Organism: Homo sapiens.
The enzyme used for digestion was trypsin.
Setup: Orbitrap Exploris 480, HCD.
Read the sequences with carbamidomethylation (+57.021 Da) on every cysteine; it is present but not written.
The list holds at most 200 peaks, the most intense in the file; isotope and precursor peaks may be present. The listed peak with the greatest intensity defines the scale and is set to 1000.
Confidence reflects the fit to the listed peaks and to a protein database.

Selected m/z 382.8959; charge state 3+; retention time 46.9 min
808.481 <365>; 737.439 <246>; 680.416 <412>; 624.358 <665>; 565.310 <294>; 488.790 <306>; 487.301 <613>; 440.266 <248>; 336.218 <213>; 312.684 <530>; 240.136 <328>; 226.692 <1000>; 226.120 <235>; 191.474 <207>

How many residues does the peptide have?
Residues: 12.

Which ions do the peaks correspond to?
487.301 y5
624.358 y6
312.684 y6(2+)
737.439 y7
808.481 y8
440.266 y9(2+)
488.790 y10(2+)
226.120 int GPA
240.136 int PAA

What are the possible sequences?
  LGPAALHALGAR | 0.99